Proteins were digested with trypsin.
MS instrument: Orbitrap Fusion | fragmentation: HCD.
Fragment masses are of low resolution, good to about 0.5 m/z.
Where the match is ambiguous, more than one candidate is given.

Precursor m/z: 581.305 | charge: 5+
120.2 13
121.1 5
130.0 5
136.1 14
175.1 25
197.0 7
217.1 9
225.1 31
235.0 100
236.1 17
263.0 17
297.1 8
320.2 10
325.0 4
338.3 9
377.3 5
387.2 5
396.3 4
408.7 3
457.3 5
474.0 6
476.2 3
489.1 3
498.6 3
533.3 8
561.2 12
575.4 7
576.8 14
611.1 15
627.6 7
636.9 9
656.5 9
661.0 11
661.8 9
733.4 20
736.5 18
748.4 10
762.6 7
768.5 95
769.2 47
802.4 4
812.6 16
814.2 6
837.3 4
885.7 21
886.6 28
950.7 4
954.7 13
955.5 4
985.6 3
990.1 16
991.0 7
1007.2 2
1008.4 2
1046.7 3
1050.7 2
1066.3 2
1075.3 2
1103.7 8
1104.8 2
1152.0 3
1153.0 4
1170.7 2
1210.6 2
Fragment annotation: F immonium at 120.2; y1 at 175.1; a2 at 235.0; b2 at 263.0; y3 at 387.2; y4-NH3 at 457.3; y5 at 561.2; y10++ at 627.6; y15+++ at 636.9; y12++ at 748.4; y20+++ at 768.5; b14++ at 769.2; y13++ at 812.6; y21+++ at 814.2; y7 at 837.3; y15++ at 954.7; y16++ at 990.1; y17++ at 1046.7; y18++ at 1075.3; y19++ at 1103.7; y20++ at 1152.0
First choice: DFLSHPGGIAHFEQLRLFFESSLVR
Match confidence: very high, 99%
Competing matches: none in contention
Calculated monoisotopic mass: 2901.4926 Da; Intensity explained: 54%; Backbone bonds with an ion: 16 of 24; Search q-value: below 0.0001; Observed mass: 2901.489 Da; Residues the ladder does not order: D1-F2, L3-S4, H11-F12, R16-F18, F19-E20, L23-V24